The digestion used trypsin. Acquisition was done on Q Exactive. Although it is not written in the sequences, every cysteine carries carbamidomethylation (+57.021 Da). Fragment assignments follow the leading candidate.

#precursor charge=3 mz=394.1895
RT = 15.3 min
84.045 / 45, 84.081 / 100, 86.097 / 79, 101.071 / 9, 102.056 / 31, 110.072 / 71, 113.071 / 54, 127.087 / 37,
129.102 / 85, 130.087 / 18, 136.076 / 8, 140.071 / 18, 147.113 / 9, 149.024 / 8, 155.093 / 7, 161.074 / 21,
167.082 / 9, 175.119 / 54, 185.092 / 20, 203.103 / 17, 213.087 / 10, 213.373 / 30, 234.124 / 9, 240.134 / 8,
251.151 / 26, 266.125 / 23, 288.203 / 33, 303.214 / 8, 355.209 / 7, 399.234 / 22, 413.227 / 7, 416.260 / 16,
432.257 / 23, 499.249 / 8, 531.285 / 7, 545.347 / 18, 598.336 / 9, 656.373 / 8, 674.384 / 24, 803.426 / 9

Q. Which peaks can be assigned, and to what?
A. 84.081 (immonium K-NH3); 129.102 (y(1)-H2O); 86.097 (immonium L/I); 84.045 (immonium E-H2O); 102.056 (immonium E); 674.384 (y(5)); 432.257 (y(3)); 399.234 (internal LER); 130.087 (y(1)-NH3); 203.103 (a(2)); 213.087 (b(2)-H2O); 147.113 (y(1)); 803.426 (y(6)); 656.373 (y(5)-H2O); 303.214 (y(2))

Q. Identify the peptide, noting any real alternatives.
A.
  TEM[Oxidation]EELERK (0.99)

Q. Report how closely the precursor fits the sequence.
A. The error is +2.1 ppm, given a calculated m/z of 394.1887.

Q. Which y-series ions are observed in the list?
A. y1, y2, y3, y5 and y6.